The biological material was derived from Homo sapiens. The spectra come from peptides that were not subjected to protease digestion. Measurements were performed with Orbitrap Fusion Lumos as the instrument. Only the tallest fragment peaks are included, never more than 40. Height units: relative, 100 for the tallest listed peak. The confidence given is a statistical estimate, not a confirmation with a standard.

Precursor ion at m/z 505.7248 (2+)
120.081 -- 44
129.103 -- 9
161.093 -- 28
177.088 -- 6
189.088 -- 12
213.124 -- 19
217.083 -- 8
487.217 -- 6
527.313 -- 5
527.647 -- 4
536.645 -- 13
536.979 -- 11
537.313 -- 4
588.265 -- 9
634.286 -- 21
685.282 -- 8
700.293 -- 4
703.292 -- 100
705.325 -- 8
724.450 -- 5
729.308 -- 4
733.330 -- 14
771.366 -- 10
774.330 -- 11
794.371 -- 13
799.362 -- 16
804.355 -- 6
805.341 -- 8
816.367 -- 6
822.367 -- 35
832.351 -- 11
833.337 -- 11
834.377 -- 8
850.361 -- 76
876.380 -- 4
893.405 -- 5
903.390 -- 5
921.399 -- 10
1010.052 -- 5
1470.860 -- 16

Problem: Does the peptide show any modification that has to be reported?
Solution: Modifications to report: none.

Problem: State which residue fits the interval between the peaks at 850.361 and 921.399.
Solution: Gap 71.038: alanine (A), residue mass 71.037.

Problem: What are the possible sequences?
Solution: SEKNEDFAA
Confidence in the match: high

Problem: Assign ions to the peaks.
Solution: immonium F 120.08; y2 161.09; a2 189.09; b2 217.08; int. KNED 487.22; b5 588.27; b6-H2O 685.28; b6 703.29; y7 794.37; a7 822.37; b7-H2O 832.35; b7-NH3 833.34; b7 850.36; a8 893.41; b8-H2O 903.39; b8 921.40